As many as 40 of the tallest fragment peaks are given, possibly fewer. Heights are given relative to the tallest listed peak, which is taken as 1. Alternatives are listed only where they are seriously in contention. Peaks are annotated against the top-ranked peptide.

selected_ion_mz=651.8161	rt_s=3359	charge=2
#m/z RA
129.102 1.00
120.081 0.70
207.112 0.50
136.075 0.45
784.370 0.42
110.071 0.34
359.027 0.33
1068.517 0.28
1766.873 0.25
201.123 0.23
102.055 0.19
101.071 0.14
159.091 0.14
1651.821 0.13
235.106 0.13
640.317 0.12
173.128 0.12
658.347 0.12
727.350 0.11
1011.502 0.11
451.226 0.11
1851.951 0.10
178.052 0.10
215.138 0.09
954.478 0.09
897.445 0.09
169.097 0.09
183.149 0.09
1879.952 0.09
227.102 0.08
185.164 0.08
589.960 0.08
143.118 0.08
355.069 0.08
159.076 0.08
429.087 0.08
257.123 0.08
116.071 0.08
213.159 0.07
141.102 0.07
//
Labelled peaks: 640.317 [y6]; 727.350 [y7]; 784.370 [y8]; 897.445 [y9]; 954.478 [y10]; 1011.502 [y11]; 1068.517 [y12]; 235.106 [b2]; 207.112 [a2]; 120.081 [immonium F]
Leading candidate: SFGGGLGSGFGGRF
Conf.: secure, 99%
Mods: none | Theoretical neutral mass: 1301.6153 Da | Observed mass: 1301.618 Da

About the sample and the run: The origin of the sample is Mus musculus. The analysis was done without digesting the sample with a protease. Acquired on Q Exactive.